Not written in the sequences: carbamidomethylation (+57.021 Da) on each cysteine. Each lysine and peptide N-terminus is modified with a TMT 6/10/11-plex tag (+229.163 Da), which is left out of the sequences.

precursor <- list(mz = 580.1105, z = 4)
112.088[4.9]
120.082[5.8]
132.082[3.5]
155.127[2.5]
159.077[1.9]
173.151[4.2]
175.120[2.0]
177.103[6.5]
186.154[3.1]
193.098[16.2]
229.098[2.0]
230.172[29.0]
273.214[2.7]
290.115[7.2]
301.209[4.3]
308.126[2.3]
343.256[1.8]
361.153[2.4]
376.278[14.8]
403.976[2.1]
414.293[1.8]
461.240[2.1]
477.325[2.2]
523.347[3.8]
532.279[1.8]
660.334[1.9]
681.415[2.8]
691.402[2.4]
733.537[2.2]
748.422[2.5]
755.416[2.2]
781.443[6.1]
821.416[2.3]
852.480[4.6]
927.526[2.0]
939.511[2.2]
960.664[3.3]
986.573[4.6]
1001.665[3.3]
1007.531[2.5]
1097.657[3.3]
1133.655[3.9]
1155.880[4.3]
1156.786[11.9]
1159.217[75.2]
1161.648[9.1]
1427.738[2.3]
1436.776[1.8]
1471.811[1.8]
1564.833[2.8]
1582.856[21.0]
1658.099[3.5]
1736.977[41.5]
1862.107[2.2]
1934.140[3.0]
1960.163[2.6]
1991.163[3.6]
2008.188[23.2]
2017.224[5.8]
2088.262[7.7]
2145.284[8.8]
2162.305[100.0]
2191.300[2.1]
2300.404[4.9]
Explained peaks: 376.278 y_1 +K, 733.537 y_2 +K, 960.664 y_4 +NI, 1156.786 y_6 +PV, 1658.099 y_9 +SGK, 2017.224 y_12 +CAQ, 301.209 b_1 +A, 461.240 b_2 +C, 532.279 b_3 +A, 660.334 b_4 +Q, 1161.648 b_7 +SGK, 1471.811 b_10 +PVN, 273.214 a_1, 1133.655 a_7, 1159.217 p++, 230.172 whole tag
ID: ACAQSGKPVNIKK
Probability correct: 90%
Modified residues: only the fixed ones
Calculated mass: 2316.4123 Da
Precursor mass error: +0.3 ppm
Protein's organism: Cupriavidus necator
Measured neutral mass: 2316.413 Da
Stretches of unproven order: S5-K7, P8-V9

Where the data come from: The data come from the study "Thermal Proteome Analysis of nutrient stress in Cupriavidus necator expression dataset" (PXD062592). The biological material was derived from Cupriavidus necator H16. The sample: strain: H16; material: cells. Protease: trypsin. MS/MS acquired on Q Exactive. Multiply charged fragments may be listed at their singly charged m/z, since the data were charge-deconvoluted.